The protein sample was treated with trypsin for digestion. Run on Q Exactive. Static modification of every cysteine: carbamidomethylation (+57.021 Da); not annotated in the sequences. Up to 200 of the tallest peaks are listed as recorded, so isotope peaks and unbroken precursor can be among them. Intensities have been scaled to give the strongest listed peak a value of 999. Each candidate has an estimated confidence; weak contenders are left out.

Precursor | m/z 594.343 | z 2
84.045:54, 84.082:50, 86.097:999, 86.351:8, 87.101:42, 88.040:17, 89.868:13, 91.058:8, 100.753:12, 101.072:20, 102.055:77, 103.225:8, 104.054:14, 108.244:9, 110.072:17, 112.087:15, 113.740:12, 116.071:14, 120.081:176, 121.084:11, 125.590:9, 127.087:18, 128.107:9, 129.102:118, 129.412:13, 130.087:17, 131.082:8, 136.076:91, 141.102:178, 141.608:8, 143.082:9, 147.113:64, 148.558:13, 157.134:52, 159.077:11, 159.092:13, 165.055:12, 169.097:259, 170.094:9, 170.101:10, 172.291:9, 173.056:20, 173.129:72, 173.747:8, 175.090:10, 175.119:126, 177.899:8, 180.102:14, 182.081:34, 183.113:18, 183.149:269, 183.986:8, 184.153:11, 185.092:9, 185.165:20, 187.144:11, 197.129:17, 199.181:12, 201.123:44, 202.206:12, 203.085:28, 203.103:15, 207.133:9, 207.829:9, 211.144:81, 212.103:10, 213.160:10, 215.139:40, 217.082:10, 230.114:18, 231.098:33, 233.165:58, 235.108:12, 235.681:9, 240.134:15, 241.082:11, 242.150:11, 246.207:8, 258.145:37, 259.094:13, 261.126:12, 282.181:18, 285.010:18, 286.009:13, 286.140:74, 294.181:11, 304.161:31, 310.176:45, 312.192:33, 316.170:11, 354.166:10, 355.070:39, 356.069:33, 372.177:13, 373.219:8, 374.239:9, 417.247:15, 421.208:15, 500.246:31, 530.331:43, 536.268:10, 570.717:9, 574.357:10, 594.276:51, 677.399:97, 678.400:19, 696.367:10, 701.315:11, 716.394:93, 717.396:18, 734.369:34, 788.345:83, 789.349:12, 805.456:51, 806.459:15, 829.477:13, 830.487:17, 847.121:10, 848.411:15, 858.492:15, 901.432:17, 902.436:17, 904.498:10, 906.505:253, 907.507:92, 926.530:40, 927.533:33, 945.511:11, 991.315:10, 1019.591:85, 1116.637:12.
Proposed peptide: APITQFLIER, 99%
Modifications: none | Chemical formula: C55H90N14O15 | Explained intensity: 60% | Bond coverage: 9 of 9 | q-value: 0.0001
Annotation: 84.05 E-H2O immonium, 86.10 L/I immonium, 87.10 L/I immonium+i, 101.07 Q immonium, 102.06 E immonium, 112.09 R-NH3 immonium, 120.08 F immonium, 121.08 F immonium+i, 141.10 a2, 169.10 b2, 170.10 b2+i, 175.12 y1, 183.15 PI-CO internal, 184.15 PI-CO internal+i, 187.14 IT-CO internal, 197.13 IT-H2O internal, 211.14 PI internal, 212.10 TQ-H2O internal, 215.14 IT internal, 230.11 TQ internal, 282.18 b3, 294.18 PIT-H2O internal, 304.16 y2, 312.19 PIT internal, 417.25 y3, 530.33 y4, 677.40 y5, 678.40 y5+i, 805.46 y6, 806.46 y6+i, 906.51 y7, 907.51 y7+i, 1019.59 y8, 1116.64 y9